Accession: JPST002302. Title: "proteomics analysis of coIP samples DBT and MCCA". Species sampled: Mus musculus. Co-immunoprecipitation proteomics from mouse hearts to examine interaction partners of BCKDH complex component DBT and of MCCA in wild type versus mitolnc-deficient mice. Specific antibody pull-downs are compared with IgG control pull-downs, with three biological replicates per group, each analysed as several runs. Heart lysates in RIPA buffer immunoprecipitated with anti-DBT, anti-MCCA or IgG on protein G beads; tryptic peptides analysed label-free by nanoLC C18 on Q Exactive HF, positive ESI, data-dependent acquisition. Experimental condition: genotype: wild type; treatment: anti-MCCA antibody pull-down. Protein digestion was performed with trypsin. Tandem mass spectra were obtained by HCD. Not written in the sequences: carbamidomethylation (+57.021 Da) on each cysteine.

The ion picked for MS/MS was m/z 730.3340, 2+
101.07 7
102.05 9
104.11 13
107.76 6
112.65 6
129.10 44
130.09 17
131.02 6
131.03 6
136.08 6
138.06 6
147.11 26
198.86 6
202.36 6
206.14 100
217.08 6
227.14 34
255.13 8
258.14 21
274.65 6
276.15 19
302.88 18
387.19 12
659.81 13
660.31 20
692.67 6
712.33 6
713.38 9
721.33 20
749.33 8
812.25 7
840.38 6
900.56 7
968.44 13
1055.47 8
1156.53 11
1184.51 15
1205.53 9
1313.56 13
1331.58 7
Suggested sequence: (+26)-DLQGRDEQSEEK [0.85]; something unlisted [0.15]
Mass error: -3.6 ppm | Explained intensity: 58% | Bond coverage: 8 of 11 | Order not fixed by the main ion series: Q3-D6
Ions assigned: 101.07 (Q immonium) | 102.05 (E immonium) | 129.10 (y1-H2O) | 130.09 (y1-NH3) | 147.11 (y1) | 217.08 (internal-SE) | 227.14 (a2) | 255.13 (b2) | 258.14 (y2-H2O) | 276.15 (y2) | 387.19 (y3-H2O) | 659.81 (y11 2+) | 660.31 (y11 2+ 13C) | 721.33 (parent-H2O 2+) | 749.33 (y6) | 840.38 (b7) | 968.44 (b8) | 1055.47 (b9) | 1184.51 (b10) | 1205.53 (y10) | 1313.56 (b11)